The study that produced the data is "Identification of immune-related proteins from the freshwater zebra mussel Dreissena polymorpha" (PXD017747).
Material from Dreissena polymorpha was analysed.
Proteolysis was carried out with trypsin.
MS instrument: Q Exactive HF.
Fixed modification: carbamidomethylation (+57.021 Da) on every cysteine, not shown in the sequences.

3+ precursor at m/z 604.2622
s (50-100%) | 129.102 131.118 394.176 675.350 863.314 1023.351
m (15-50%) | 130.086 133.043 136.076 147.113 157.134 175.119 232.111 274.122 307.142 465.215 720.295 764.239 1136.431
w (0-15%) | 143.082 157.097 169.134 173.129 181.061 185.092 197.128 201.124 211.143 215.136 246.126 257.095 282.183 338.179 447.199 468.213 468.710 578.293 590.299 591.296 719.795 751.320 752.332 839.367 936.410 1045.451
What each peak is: 147.11 y1 +K, 307.14 y2 +C, 394.18 y3 +S, 465.22 y4 +A, 578.29 y5 +L, 675.35 y6 +P, 338.18 y6++, 719.80 y12++, 274.12 b2 +LC, 1136.43 b9, 129.10 y1-H2O, 130.09 y1-NH3, 447.20 y4-H2O, 246.13 a2, 282.18 int. PLA, 133.04 imm C(cam)
ID: LCVGRDCCDPLASCK (firm, 99%)
Modified residues: only the fixed ones | Chemical formula: C70H119N23O25S4 | Calculated mass: 1809.7630 Da | Error: +1.0 ppm | Share of listed intensity explained: 52% | Backbone bonds with an ion: 8 of 14 | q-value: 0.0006 | Protein: Sushi, von Willebrand factor type A, EGF and pentraxin domain-containing protein 1 (DPMN_082738, A0A9D3Y9T2) | Taxon: Dreissena polymorpha | Measured neutral mass: 1809.765 Da | Order taken from the database: L1-C2, G4-D9